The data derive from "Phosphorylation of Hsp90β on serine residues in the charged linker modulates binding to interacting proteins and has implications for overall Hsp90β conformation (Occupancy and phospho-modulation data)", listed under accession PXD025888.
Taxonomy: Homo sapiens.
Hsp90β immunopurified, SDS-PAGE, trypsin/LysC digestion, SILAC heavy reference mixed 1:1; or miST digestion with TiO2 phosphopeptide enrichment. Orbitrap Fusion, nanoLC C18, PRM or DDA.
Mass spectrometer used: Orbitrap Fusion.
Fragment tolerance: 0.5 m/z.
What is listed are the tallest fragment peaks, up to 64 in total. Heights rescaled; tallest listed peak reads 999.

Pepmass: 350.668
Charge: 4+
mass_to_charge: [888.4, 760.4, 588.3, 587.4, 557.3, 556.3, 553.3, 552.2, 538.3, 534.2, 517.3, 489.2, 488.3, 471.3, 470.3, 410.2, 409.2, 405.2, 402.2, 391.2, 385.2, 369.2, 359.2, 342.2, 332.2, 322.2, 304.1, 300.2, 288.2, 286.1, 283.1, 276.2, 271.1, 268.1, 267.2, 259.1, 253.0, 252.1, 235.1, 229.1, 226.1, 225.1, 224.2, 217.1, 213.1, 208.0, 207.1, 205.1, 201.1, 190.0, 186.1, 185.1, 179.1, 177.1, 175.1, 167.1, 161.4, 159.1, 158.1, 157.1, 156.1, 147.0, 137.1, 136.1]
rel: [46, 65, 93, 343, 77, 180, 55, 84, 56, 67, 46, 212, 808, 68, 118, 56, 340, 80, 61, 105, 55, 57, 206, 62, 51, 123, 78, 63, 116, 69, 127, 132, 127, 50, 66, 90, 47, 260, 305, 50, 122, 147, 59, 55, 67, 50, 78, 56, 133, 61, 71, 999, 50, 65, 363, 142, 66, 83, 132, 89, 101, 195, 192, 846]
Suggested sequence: YNHPQGFFSHR(+10)
Assignment confidence: 99%
Alternative assignments: -
Modifications: a heavy SILAC label on R11; Chemical formula: C58[13C]6H84N16[15N]4O16; Source protein: THO complex subunit 5 (THOC5, Q13769); Organism: Homo sapiens; Neutral mass: 1398.643 Da; Order not fixed by the main ion series: Y1-P4
Labelled peaks:
immonium Y: 136.1
y(1)-H2O: 167.1
y(1): 185.1
y(3)²⁺: 205.1
y(5)³⁺: 235.1
y(2): 322.2
y(3)-H2O: 391.2
y(3): 409.2
y(3) 13C: 410.2
y(4)-H2O: 538.3
y(4): 556.3
y(4) 13C: 557.3
y(6): 760.4
y(7): 888.4